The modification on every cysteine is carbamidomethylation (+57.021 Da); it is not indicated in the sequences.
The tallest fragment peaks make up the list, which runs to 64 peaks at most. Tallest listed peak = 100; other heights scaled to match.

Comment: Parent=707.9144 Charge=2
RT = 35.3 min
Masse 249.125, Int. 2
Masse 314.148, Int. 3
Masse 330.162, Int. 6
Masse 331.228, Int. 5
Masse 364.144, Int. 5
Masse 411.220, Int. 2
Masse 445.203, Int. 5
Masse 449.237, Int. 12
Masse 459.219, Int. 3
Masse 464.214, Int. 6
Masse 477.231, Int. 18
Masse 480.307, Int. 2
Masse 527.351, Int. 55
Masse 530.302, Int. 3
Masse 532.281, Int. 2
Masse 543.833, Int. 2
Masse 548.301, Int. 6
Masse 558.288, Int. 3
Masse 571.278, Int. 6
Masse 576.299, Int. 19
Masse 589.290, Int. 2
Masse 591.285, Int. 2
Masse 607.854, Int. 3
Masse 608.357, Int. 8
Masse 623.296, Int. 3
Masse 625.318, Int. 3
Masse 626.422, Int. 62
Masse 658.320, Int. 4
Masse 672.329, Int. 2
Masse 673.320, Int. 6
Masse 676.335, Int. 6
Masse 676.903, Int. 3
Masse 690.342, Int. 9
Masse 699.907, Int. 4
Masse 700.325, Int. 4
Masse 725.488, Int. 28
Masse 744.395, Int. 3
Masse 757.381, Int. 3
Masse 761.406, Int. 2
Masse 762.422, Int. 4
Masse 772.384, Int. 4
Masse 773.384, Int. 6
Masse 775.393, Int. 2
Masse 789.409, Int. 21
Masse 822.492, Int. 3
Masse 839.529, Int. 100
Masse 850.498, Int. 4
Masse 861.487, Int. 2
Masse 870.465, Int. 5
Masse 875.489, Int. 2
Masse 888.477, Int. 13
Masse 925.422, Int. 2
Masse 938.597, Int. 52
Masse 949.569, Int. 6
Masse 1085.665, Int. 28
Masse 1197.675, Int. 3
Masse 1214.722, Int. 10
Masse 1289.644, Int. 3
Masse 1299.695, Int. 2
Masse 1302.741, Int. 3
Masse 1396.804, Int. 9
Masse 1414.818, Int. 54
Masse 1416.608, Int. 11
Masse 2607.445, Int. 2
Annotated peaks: y3 +IAK 331.23 | y5 +PV 527.35 | y6 +V 626.42 | y7 +V 725.49 | y8 +N 839.53 | y9 +V 938.60 | y10 +F 1085.67 | y11^2 +E 607.85 | b3 +LSE 330.16 | b4 +F 477.23 | b5 +V 576.30 | b6 +N 690.34 | b7 +V 789.41 | b8 +V 888.48 | b11 +PVI 1197.68 | b4-H2O 459.22 | b5-H2O 558.29 | b6-H2O 672.33 | b6-NH3 673.32 | b7-NH3 772.38 | b8-H2O 870.47 | a4 449.24 | a5 548.30 | precursor 1414.82
Candidate peptides:
  LSEFVNVVPVIAK, probability 0.99
Chemical formula: C67H111N15O18
Error: -6.3 ppm
Explained intensity: 77%
Backbone bonds with an ion: 9 of 12
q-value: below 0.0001
Observed mass: 1413.814 Da

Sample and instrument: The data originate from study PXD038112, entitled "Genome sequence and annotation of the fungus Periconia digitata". The sample was prepared from Periconia digitata. Cleaved with trypsin. Acquired on timsTOF Pro.